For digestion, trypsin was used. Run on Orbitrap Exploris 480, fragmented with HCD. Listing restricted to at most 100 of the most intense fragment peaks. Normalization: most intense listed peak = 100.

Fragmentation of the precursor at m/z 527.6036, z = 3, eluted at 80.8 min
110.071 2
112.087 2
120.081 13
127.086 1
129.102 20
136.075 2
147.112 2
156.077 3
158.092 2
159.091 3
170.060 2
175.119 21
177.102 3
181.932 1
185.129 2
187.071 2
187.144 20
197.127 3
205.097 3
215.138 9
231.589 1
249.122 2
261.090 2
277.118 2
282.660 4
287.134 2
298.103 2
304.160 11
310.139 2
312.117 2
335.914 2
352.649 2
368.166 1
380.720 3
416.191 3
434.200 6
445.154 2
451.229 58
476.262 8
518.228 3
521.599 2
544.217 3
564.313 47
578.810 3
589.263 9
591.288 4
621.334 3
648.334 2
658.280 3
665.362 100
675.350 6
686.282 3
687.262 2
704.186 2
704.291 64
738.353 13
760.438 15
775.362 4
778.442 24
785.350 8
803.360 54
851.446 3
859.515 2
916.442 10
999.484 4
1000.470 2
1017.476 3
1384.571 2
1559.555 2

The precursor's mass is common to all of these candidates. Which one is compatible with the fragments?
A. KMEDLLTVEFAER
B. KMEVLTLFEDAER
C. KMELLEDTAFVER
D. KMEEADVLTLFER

D, that is, KMEEADVLTLFER.

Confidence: almost certain
Assigned peaks: {"175.119": "y1", "304.160": "y2", "451.229": "y3", "564.313": "y4", "282.660": "y4^2", "665.362": "y5", "778.442": "y6", "518.228": "b4", "589.263": "b5", "704.291": "b6", "352.649": "b6^2", "803.360": "b7", "916.442": "b8", "158.092": "y1-17", "287.134": "y2-17", "434.200": "y3-17", "648.334": "y5-17", "760.438": "y6-18", "380.720": "y6-18^2", "686.282": "b6-18", "687.262": "b6-17", "785.350": "b7-18", "999.484": "b9-18", "1000.470": "b9-17", "775.362": "a7", "521.599": "precursor-18^3", "187.071": "AD internal", "187.144": "LT-28 internal", "197.127": "LT-18 internal", "215.138": "LT internal", "249.122": "FE-28 internal", "261.090": "ME internal", "277.118": "FE internal", "445.154": "EEAD internal", "112.087": "immonium R-17", "120.081": "immonium F"}